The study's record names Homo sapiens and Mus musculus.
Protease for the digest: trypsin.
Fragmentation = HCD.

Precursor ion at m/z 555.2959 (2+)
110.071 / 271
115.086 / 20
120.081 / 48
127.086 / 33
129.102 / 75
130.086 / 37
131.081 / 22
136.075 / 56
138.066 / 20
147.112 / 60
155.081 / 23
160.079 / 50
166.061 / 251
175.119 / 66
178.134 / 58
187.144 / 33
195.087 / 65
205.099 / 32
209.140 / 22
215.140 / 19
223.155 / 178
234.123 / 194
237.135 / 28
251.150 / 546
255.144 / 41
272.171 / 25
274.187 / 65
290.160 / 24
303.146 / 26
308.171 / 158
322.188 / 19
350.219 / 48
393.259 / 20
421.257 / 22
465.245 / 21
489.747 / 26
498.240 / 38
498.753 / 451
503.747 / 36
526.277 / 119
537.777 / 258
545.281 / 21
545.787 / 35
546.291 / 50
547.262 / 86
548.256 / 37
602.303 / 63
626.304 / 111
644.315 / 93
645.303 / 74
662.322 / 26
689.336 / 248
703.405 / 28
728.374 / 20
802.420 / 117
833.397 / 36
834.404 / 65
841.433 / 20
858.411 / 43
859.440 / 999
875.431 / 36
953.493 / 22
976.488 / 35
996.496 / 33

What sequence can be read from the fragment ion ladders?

The precursor has m/z 555.2959 and charge 2+, which gives a neutral mass of 1108.577 Da.

The y ions, taken from the C-terminus, build up from water plus a proton (19.018):
y1 175.119: +156.101 = R
y2 272.171: +97.052 = P
y4 545.281: +273.110 = a gap (could be C(+57.02) + L/I, or S + W, in either order)
y5 602.303: +57.022 = G
y6 689.336: +87.033 = S
y7 802.420: +113.084 = L/I
y8 859.440: +57.020 = G
y9 996.496: +137.056 = H
MH+ exceeds the last y ion by 113.09, corresponding to L/I

b fragments, read from the N-terminus, starting with one proton (1.007):
b2 251.150: +250.143 = a gap (could be H + L/I, in either order)
b3 308.171: +57.021 = G
b4 421.257: +113.086 = L/I

Putting the steps together: LHGLSG(273.110 Da)PR. This is not a full sequence. L stands for leucine or isoleucine, which have the same mass.

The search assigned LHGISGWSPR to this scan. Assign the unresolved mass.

273.110: WS, 273.111 by calculation
The whole peptide comes to 1108.578 Da, against 1108.577 measured.

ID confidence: 99%
Assignments: H immonium 110.071, y1 175.119, internal HG 195.087, a2 223.155, b2 251.150, y2-NH3 255.144, y2 272.171, b3-H2O 290.160, b3 308.171, a4 393.259, b4 421.257, y9-H2O^2+ 489.747, y9^2+ 498.753, y4 545.281, precursor-H2O^2+ 546.291, y5 602.303, y6 689.336, y7 802.420, y8-H2O 841.433, y8 859.440, y9 996.496